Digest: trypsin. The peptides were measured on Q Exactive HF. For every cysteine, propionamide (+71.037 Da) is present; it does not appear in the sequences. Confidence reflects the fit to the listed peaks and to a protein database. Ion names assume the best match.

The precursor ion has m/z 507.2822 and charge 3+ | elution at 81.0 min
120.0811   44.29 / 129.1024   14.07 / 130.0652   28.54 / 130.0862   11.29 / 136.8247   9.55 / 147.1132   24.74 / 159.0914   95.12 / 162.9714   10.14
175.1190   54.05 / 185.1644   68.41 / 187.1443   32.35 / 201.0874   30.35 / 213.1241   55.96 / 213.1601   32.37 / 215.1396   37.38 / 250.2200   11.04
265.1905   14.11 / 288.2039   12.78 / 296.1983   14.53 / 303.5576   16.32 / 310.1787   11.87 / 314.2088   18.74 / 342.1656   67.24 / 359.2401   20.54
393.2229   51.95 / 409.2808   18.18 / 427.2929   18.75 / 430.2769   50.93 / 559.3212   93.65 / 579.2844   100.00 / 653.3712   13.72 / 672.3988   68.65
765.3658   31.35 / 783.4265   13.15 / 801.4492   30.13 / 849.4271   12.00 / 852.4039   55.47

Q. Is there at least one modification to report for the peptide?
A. No modification to report.

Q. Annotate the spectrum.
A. 175.1190 = y1; 393.2229 = y3; 579.2844 = y5; 765.3658 = y6; 852.4039 = y7; 213.1601 = b2; 314.2088 = b3; 427.2929 = b4; 296.1983 = b3-18; 409.2808 = b4-18; 185.1644 = a2; 187.1443 = int LT-28; 215.1396 = int LT; 120.0811 = imm(F); 159.0914 = imm(W)

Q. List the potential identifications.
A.
1. VLTLIQSWADAFR	0.99

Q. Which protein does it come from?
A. Target of myb1 membrane trafficking protein (TOM1, A0A3Q1MAL1), residues 117 to 129.

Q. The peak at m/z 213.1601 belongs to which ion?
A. The identity of the m/z 213.1601 peak is b2: the first 2 residues (VL), charge 1+.